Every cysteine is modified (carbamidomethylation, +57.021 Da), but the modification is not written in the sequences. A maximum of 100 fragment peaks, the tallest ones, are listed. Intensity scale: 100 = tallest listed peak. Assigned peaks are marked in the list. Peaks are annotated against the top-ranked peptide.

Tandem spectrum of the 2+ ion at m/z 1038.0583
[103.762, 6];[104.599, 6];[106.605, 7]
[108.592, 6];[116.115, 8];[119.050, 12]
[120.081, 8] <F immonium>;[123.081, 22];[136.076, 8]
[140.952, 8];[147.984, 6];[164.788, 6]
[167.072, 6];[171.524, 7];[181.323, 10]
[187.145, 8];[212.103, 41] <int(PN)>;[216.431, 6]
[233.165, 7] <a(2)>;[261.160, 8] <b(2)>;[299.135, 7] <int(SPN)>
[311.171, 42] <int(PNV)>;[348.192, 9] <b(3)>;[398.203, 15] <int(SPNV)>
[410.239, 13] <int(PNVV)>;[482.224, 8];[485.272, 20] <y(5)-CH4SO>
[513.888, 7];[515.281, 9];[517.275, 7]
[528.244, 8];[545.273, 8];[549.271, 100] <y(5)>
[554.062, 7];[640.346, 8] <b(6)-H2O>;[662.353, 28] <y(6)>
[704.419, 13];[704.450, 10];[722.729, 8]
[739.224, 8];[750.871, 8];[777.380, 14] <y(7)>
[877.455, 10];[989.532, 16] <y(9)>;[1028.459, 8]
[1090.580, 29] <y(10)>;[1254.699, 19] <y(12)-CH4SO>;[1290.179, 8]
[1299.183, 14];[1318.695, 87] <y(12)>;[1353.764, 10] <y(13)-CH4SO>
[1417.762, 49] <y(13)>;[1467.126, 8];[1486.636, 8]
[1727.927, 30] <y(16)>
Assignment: IFSPNVVN[Deamidated]LTLVDLPGM[Oxidation]TK, probability 70%; else IFSPNVVN[Deamidated]LTLVDLP[Oxidation]GMTK, probability 25%
Source protein: Dynamin-1-like protein (DNM1L, O00429)
Residues: 134-152
Protein's organism: Homo sapiens

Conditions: Sample: Homo sapiens. Sample conditions: strain: HEK293; material: cell lysate pull-down (bound fraction); extract: nanotrap immunoprecipitation. Digested with trypsin. Data acquired on Q Exactive HF. The peak lists were processed by MaxQuant, which moves fragments of known charge to their 1+ m/z.